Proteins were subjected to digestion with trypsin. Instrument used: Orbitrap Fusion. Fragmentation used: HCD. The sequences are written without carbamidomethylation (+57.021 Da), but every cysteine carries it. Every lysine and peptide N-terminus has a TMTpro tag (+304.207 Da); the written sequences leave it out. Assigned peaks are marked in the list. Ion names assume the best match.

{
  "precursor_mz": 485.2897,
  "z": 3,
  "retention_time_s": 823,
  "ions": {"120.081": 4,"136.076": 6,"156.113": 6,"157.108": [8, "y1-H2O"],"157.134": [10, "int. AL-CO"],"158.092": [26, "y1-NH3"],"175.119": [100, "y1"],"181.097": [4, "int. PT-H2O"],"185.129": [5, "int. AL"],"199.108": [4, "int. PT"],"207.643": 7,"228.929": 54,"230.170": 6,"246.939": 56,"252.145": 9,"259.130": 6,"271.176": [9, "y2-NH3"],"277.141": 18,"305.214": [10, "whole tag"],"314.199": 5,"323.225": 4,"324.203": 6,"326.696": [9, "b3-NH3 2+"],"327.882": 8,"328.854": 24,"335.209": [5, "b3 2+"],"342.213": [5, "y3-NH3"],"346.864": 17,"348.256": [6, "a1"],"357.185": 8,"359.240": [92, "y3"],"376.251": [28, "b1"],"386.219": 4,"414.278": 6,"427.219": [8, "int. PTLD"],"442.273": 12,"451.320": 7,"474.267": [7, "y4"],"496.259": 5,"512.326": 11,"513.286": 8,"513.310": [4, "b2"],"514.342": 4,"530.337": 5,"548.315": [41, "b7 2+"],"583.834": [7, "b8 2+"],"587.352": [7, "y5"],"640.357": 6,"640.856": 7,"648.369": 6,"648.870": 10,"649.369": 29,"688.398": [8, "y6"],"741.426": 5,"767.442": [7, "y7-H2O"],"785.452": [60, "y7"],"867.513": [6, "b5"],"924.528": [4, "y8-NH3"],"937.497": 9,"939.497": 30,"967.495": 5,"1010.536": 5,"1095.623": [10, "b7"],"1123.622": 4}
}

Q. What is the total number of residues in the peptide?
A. The peptide has 10 residues.

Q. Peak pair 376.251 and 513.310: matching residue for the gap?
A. For a gap of 137.059, the match is histidine (H), with residue mass 137.059.

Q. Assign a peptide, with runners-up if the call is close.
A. AHRPTLDALR (prob. 99%)